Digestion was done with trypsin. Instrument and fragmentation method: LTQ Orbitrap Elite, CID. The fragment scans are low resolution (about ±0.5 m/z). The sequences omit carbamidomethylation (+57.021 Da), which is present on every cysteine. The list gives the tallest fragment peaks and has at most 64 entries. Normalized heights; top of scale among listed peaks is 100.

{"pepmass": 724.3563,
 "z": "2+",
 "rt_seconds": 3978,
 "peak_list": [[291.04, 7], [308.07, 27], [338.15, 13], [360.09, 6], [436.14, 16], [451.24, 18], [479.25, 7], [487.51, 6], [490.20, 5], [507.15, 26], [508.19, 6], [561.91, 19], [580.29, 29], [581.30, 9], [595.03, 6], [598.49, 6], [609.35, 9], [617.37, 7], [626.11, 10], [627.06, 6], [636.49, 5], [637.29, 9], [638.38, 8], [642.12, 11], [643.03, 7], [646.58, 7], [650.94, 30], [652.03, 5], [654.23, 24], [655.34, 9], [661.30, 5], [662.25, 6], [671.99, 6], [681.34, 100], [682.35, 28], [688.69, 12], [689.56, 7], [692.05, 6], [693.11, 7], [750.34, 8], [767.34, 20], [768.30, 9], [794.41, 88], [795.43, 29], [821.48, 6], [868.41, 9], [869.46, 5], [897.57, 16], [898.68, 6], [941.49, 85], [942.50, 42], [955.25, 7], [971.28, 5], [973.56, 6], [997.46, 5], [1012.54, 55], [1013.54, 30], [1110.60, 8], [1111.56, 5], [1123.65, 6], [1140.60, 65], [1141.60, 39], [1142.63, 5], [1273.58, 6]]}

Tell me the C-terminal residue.
R, that is, arginine.

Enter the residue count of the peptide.
Length: 11 residues.

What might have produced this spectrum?
FCQAFITELYR
Match confidence: 0.99

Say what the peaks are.
b2-NH3+	291.04
b2+	308.07
y2+	338.15
b3+	436.14
y3+	451.24
a4+	479.25
b4-NH3+	490.20
b4+	507.15
b4+ 13C	508.19
y9-H2O++	561.91
y4+	580.29
y4+ 13C	581.30
b5-NH3+	637.29
y10++	650.94
b5+	654.23
b5+ 13C	655.34
y5+	681.34
y5+ 13C	682.35
b6-NH3+	750.34
b6+	767.34
b6+ 13C	768.30
y6+	794.41
y6+ 13C	795.43
b7+	868.41
b7+ 13C	869.46
y7+	941.49
y7+ 13C	942.50
b8+	997.46
y8+	1012.54
y8+ 13C	1013.54
b9+	1110.60
b9+ 13C	1111.56
y9-NH3+	1123.65
y9+	1140.60
y9+ 13C	1141.60
b10+	1273.58

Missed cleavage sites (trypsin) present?
Missed cleavages: none.